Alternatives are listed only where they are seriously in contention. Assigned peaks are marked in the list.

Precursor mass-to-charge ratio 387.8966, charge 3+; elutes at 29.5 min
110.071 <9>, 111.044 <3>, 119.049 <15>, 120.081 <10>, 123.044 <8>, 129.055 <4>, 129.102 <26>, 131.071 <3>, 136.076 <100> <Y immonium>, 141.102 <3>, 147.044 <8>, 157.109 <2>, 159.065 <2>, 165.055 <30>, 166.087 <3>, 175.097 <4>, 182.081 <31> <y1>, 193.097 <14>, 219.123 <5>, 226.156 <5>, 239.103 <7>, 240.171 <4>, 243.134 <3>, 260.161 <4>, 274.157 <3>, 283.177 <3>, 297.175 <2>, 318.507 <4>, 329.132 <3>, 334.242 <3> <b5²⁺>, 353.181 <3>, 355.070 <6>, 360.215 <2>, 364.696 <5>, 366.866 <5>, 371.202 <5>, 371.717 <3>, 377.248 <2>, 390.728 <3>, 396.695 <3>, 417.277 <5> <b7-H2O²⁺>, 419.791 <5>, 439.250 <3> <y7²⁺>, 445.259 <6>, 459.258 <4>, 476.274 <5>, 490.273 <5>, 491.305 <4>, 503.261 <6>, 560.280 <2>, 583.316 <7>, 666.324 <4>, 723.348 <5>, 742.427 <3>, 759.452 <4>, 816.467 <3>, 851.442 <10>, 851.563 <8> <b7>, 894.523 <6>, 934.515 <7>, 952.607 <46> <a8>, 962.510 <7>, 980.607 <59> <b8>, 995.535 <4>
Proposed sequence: RKILRPSEY
P(correct): 90%
Next best: none found
Molecular formula: C52H88N16O14
Theoretical neutral mass: 1160.6666 Da
Precursor error: +1.2 ppm
Source protein: Synaptotagmin-like protein 4 (SYTL4, Q96C24)
Species: Homo sapiens
Precursor neutral mass: 1160.668 Da

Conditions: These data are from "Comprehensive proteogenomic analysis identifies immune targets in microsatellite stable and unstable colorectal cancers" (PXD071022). This one is from Homo sapiens. Digestion enzyme: none used. Instrument used: Orbitrap Ascend.